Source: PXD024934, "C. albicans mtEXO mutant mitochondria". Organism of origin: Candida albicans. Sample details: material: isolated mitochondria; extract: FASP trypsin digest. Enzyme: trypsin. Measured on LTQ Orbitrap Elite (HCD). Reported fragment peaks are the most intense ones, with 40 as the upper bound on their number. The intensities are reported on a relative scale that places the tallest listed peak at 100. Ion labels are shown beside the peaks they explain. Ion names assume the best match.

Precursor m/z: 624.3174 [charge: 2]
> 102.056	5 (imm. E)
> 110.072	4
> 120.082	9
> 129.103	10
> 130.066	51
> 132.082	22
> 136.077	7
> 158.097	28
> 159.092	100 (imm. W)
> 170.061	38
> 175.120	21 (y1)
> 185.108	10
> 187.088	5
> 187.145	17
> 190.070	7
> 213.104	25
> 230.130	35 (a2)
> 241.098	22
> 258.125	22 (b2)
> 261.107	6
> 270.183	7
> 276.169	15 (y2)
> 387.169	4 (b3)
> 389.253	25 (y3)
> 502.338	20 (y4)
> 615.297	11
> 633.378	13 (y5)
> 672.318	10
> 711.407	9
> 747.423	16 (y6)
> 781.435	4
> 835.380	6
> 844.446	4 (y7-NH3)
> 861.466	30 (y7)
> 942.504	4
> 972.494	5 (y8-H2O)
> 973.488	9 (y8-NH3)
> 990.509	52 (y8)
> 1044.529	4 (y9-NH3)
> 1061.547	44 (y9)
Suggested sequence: WAENNMILTR, very strong
Theoretical neutral mass: 1246.6128 Da; Mass error: +5.9 ppm; Share of listed intensity explained: 58%; From protein: Acetyl-CoA hydrolase (ACH1, P83773); Species: Candida albicans; Precursor neutral mass: 1246.620 Da; Residues whose order the peaks leave open: none